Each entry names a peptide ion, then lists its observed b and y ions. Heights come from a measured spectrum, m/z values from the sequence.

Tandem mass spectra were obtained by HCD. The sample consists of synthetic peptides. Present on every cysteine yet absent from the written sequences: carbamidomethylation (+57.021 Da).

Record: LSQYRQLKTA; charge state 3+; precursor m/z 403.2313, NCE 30
191.10 (71.0) y(2)
201.12 (20.0) b(2)
319.20 (23.0) y(3)
358.72 (4.0) y(6)++
440.26 (12.0) y(7)++
504.29 (27.0) y(8)++
547.80 (100.0) y(9)++
716.44 (7.0) y(6)
776.40 (72.0) b(6)
879.50 (19.0) y(7)

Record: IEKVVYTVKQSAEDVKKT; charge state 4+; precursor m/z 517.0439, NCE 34
120.07 (100.0) y(1)
159.11 (5.0) y(4)+++
238.17 (19.0) y(4)++
243.13 (20.0) b(2)
248.16 (31.0) y(2)
295.68 (5.0) y(5)++
371.23 (5.0) b(3)
376.26 (20.0) y(3)
445.25 (7.0) y(12)+++
470.30 (14.0) b(4)
475.32 (12.0) y(4)
503.26 (9.0) y(9)++
567.31 (15.0) y(10)++
569.37 (10.0) b(5)
590.35 (19.0) y(5)
608.35 (18.0) y(16)+++
616.85 (7.0) y(11)++
651.36 (7.0) y(17)+++
667.37 (16.0) y(12)++
719.39 (11.0) y(6)
732.43 (5.0) b(6)
748.90 (16.0) y(13)++
790.43 (10.0) y(7)
798.44 (11.0) y(14)++
833.48 (6.0) b(7)
847.97 (7.0) y(15)++
877.46 (12.0) y(8)
1005.52 (5.0) y(9)

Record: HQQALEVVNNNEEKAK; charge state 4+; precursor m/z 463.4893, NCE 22
147.11 (2.0) y(1)
197.60 (4.0) b(3)++
218.15 (2.0) y(2)
233.11 (23.0) b(4)++
266.12 (3.0) b(2)
289.66 (9.0) b(5)++
349.18 (4.0) y(9)+++
354.18 (6.0) b(6)++
382.20 (7.0) y(10)+++
394.18 (18.0) b(3)
403.71 (2.0) b(7)++
416.71 (3.0) y(7)++
425.22 (1.0) y(11)+++
462.91 (17.0) y(12)+++
465.22 (74.0) b(4)
473.73 (26.0) y(8)++
523.27 (49.0) y(9)++
572.80 (59.0) y(10)++
578.30 (19.0) b(5)
637.32 (100.0) y(11)++
693.86 (13.0) y(12)++
707.35 (18.0) b(6)
806.42 (3.0) b(7)
832.42 (1.0) y(7)
946.46 (3.0) y(8)
1045.53 (2.0) y(9)

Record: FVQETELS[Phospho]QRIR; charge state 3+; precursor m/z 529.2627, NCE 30
175.12 (49.0) y(1)
247.14 (100.0) b(2)
286.68 (25.0) y(4)++
375.20 (15.0) b(3)
541.77 (21.0) y(8)++
606.29 (27.0) y(9)++
670.32 (17.0) y(10)++
719.86 (16.0) y(11)++

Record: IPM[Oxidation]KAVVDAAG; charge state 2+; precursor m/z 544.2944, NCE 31
147.08 (51.0) y(2)
211.14 (8.0) b(2)
218.11 (13.0) y(3)
328.69 (2.0) b(6)++
333.14 (6.0) y(4)
358.18 (2.0) b(3)
378.23 (4.0) b(7)++
432.21 (3.0) y(5)
435.74 (20.0) b(8)++
471.26 (59.0) b(9)++
486.27 (3.0) b(4)
487.75 (100.0) y(10)++
506.78 (17.0) b(10)++
557.31 (8.0) b(5)
656.38 (13.0) b(6)
730.41 (4.0) y(8)
755.45 (16.0) b(7)
870.48 (13.0) b(8)
941.51 (25.0) b(9)
974.50 (12.0) y(10)

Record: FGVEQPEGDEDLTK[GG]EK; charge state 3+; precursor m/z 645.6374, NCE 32
147.11 (8.0) y(1)
205.10 (34.0) b(2)
276.16 (14.0) y(2)
304.17 (24.0) b(3)
310.17 (3.0) y(4)++
366.72 (4.0) y(5)++
433.21 (26.0) b(4)
518.29 (48.0) y(3)
561.27 (43.0) b(5)
574.78 (2.0) y(9)++
619.34 (100.0) y(4)
658.32 (7.0) b(6)
687.82 (78.0) y(11)++
732.43 (39.0) y(5)
787.36 (7.0) b(7)
844.38 (2.0) b(8)
847.45 (36.0) y(6)
959.41 (6.0) b(9)
976.49 (17.0) y(7)
1088.45 (2.0) b(10)
1091.52 (9.0) y(8)
1148.54 (34.0) y(9)
1203.48 (10.0) b(11)
1277.59 (9.0) y(10)
1374.64 (22.0) y(11)

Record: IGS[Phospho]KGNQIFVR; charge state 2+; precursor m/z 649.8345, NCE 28
175.12 (28.0) y(1)
274.19 (8.0) y(2)
421.26 (38.0) y(3)
481.28 (27.0) y(8)++
534.34 (18.0) y(4)
662.40 (12.0) y(5)
776.44 (39.0) y(6)
833.46 (100.0) y(7)
961.56 (11.0) y(8)

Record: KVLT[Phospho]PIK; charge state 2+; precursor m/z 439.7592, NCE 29
147.11 (100.0) y(1)
228.17 (8.3) b(2)
260.20 (14.6) y(2)
341.25 (12.5) b(3)
357.25 (89.6) y(3)
538.26 (4.2) y(4)
651.35 (47.9) y(5)
732.41 (8.3) b(6)
750.42 (70.9) y(6)

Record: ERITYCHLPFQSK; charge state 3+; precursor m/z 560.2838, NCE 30
147.11 (6.0) y(1)
234.14 (8.0) y(2)
303.67 (6.0) y(5)++
362.20 (8.0) y(3)
412.19 (2.0) b(6)++
428.74 (4.0) y(7)++
480.72 (72.0) b(7)++
500.28 (3.0) b(4)
509.27 (7.0) y(4)
537.26 (26.0) b(8)++
585.79 (4.0) b(9)++
606.32 (100.0) y(5)
659.32 (6.0) b(10)++
663.35 (12.0) b(5)
719.41 (16.0) y(6)
723.35 (4.0) b(11)++
823.38 (44.0) b(6)
856.47 (4.0) y(7)
960.44 (18.0) b(7)
1073.52 (11.0) b(8)

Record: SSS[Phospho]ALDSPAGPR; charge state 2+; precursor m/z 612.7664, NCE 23
175.07 (9.0) b(2)
175.12 (2.0) y(1)
272.17 (4.0) y(2)
329.19 (11.0) y(3)
342.07 (7.0) b(3)
400.23 (3.0) y(4)
406.72 (3.0) y(8)++
413.11 (9.0) b(4)
497.28 (38.0) y(5)
525.73 (5.0) y(10)++
526.19 (13.0) b(5)
569.25 (3.0) y(11)++
584.32 (46.0) y(6)
641.22 (17.0) b(6)
699.34 (100.0) y(7)
728.25 (5.0) b(7)
812.43 (33.0) y(8)
883.46 (14.0) y(9)
896.34 (3.0) b(9)
1050.46 (7.0) y(10)

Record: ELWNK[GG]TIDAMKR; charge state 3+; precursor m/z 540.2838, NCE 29
175.12 (14.0) y(1)
243.13 (16.0) b(2)
253.15 (16.0) y(4)++
303.21 (10.0) y(2)
310.66 (15.0) y(5)++
367.20 (8.0) y(6)++
417.73 (19.0) y(7)++
429.21 (2.0) b(3)
434.25 (14.0) y(3)
505.29 (31.0) y(4)
538.80 (45.0) y(8)++
543.26 (11.0) b(4)
595.82 (74.0) y(9)++
620.32 (99.0) y(5)
688.86 (100.0) y(10)++
733.40 (30.0) y(6)
745.40 (5.0) y(11)++
834.45 (37.0) y(7)
1076.59 (5.0) y(8)

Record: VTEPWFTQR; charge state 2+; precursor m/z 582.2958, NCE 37
175.12 (11.0) y(1)
201.12 (13.0) b(2)
303.18 (6.0) y(2)
404.23 (20.0) y(3)
417.72 (9.0) y(6)++
551.29 (41.0) y(4)
737.37 (35.0) y(5)
834.43 (100.0) y(6)
963.47 (17.0) y(7)
1064.52 (8.0) y(8)

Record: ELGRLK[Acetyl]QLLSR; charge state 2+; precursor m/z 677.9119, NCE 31
175.12 (33.0) y(1)
243.13 (4.0) b(2)
262.15 (13.0) y(2)
375.24 (7.0) y(3)
456.26 (6.0) b(4)
488.32 (7.0) y(4)
613.39 (100.0) y(10)++
616.38 (13.0) y(5)
739.45 (6.0) b(6)
786.48 (17.0) y(6)
867.50 (15.0) b(7)
899.57 (20.0) y(7)
980.59 (21.0) b(8)
1093.67 (14.0) b(9)
1180.70 (23.0) b(10)